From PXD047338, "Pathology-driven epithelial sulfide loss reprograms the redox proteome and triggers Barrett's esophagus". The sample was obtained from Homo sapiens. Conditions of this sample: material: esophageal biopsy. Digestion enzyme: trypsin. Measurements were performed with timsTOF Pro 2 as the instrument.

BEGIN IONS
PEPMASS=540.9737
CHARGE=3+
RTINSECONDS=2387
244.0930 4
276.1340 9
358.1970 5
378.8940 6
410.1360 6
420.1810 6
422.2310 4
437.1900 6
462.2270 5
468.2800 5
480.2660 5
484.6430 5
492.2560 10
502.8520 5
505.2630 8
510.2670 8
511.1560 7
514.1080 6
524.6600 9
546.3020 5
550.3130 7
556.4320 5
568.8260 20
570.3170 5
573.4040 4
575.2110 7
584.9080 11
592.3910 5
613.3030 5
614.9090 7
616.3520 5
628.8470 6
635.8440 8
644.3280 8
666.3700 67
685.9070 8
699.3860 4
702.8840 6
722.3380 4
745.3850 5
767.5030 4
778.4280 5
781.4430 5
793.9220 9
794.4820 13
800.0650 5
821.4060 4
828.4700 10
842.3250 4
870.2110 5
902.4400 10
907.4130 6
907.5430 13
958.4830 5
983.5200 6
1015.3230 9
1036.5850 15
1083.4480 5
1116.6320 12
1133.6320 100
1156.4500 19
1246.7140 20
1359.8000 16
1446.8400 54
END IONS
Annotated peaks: 666.37: y5, 907.54: y7, 1036.59: y8, 1133.63: y9, 1246.71: y10, 1359.80: y11, 1446.84: y12, 1116.63: y9-NH3, 244.09: b3-H2O, 468.28: int. PEIK, 492.26: int. KPEH
First choice: SSSLLPEIKPEHKR
Confidence in the match: 99%
Formula: C71H121N21O22
Mass error: -0.1 ppm
Matched intensity: 47%
Cleavages seen: 7 of 13
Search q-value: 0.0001
Protein match: Beta/gamma crystallin domain-containing protein 1 (CRYBG1, Q9Y4K1)
Residues: 575-588
Observed mass: 1619.899 Da
Order not fixed by the main ion series: I8-K9, P10-R14